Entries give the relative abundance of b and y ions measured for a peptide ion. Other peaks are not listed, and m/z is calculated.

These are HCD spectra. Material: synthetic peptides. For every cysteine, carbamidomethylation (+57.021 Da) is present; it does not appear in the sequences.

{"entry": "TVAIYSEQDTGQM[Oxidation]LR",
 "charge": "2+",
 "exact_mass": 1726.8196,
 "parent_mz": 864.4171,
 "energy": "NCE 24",
 "peak_list": [[175.119, 90, "y(1)"], [201.123, 310, "b(2)"], [272.160, 999, "b(3)"], [288.203, 70, "y(2)"], [385.245, 390, "b(4)"], [435.238, 90, "y(3)"], [547.251, 10, "y(9)++"], [548.308, 110, "b(5)"], [563.297, 60, "y(4)"], [590.767, 30, "y(10)++"], [620.318, 200, "y(5)"], [635.340, 30, "b(6)"], [672.298, 150, "y(11)++"], [721.366, 200, "y(6)"], [728.840, 130, "y(12)++"], [764.359, 120, "y(13)++"], [836.393, 270, "y(7)"], [892.441, 30, "b(8)"], [964.452, 330, "y(8)"], [1007.468, 40, "b(9)"], [1093.494, 250, "y(9)"], [1108.516, 20, "b(10)"], [1165.537, 10, "b(11)"], [1180.526, 709, "y(10)"], [1293.596, 20, "b(12)"], [1343.590, 769, "y(11)"], [1440.631, 20, "b(13)"], [1456.674, 80, "y(12)"], [1527.711, 100, "y(13)"]]}

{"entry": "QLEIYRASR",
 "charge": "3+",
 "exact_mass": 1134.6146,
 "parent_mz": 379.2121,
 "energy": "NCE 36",
 "peak_list": [[175.119, 428, "y(1)"], [245.148, 214, "y(4)++"], [262.151, 157, "y(2)"], [326.680, 699, "y(5)++"], [333.188, 642, "y(3)"], [383.222, 842, "y(6)++"], [447.743, 999, "y(7)++"], [504.285, 228, "y(8)++"], [652.353, 43, "y(5)"]]}

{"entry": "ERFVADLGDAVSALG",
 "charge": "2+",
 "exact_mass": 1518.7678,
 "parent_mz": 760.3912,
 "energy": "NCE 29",
 "peak_list": [[189.123, 659, "y(2)"], [260.160, 80, "y(3)"], [347.193, 130, "y(4)"], [416.222, 110, "b(7)++"], [433.219, 40, "b(3)"], [444.732, 60, "b(8)++"], [446.261, 20, "y(5)"], [502.246, 809, "b(9)++"], [532.288, 170, "b(4)"], [537.764, 939, "b(10)++"], [587.299, 280, "b(11)++"], [603.325, 170, "b(5)"], [630.815, 360, "b(12)++"], [666.333, 120, "b(13)++"], [718.352, 410, "b(6)"], [722.875, 20, "b(14)++"], [831.436, 280, "b(7)"], [888.457, 110, "b(8)"], [1003.484, 619, "b(9)"], [1074.521, 999, "b(10)"], [1173.590, 490, "b(11)"], [1260.622, 170, "b(12)"], [1331.659, 609, "b(13)"]]}

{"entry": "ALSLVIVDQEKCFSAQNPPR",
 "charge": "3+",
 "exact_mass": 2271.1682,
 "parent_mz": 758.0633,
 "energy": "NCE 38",
 "peak_list": [[175.119, 320, "y(1)"], [185.128, 639, "b(2)"], [272.160, 569, "b(3)"], [369.224, 959, "y(3)"], [385.245, 140, "b(4)"], [483.267, 280, "y(4)"], [484.313, 60, "b(5)"], [602.798, 130, "y(10)++"], [611.326, 270, "y(5)"], [682.363, 370, "y(6)"], [769.395, 619, "y(7)"], [788.862, 160, "y(13)++"], [838.396, 150, "y(14)++"], [894.939, 150, "y(15)++"], [916.464, 649, "y(8)"], [944.473, 70, "y(16)++"], [1076.494, 999, "y(9)"], [1204.589, 460, "y(10)"], [1333.632, 270, "y(11)"], [1576.717, 70, "y(13)"], [1675.786, 50, "y(14)"]]}

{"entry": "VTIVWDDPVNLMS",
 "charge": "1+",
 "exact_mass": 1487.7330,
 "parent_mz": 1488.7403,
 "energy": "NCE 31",
 "peak_list": [[201.123, 145, "b(2)"], [237.090, 177, "y(2)"], [314.207, 999, "b(3)"], [413.276, 983, "b(4)"], [599.355, 274, "b(5)"], [660.339, 660, "y(6)"], [714.382, 226, "b(6)"], [829.409, 596, "b(7)"], [926.462, 129, "b(8)"], [1025.530, 145, "b(9)"], [1139.573, 161, "b(10)"], [1252.657, 483, "b(11)"]]}